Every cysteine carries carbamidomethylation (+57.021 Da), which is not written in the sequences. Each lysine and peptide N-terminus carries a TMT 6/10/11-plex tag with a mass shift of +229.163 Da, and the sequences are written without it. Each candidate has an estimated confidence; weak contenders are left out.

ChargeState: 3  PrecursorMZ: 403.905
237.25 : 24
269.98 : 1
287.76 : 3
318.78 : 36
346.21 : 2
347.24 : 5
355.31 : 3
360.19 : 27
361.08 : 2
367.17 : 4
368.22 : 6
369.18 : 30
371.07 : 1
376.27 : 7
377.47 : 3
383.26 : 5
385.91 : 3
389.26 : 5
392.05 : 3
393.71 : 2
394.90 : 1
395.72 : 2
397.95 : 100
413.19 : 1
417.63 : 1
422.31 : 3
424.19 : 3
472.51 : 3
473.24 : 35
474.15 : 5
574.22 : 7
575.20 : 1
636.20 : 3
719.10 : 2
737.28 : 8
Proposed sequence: HGPDTPK (prob. 99%)
Matched intensity: 85%
Cleavages seen: 5 of 6
Protein match: Hamartin (Tsc1, Q9EP53)
Organism: Mus musculus
Stretches of unproven order: P3-D4
Peaks accounted for:
237.25 : 24 y2 2+
269.98 : 1 none
287.76 : 3 y3 2+
318.78 : 36 b4 2+
346.21 : 2 none
347.24 : 5 none
355.31 : 3 none
360.19 : 27 b5-H2O 2+
361.08 : 2 none
367.17 : 4 b1
368.22 : 6 none
369.18 : 30 b5 2+
371.07 : 1 none
376.27 : 7 y1
377.47 : 3 none
383.26 : 5 none
385.91 : 3 none
389.26 : 5 none
392.05 : 3 none
393.71 : 2 none
394.90 : 1 none
395.72 : 2 none
397.95 : 100 precursor-H2O 3+
413.19 : 1 none
417.63 : 1 none
422.31 : 3 y6 2+
424.19 : 3 b2
472.51 : 3 none
473.24 : 35 y2
474.15 : 5 y2 iso1
574.22 : 7 y3
575.20 : 1 y3 iso1
636.20 : 3 b4
719.10 : 2 none
737.28 : 8 b5

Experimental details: Species of origin: Mus musculus. The digest was prepared with trypsin. The fragmentation method was CID. Fragment m/z values are accurate only to about 0.5.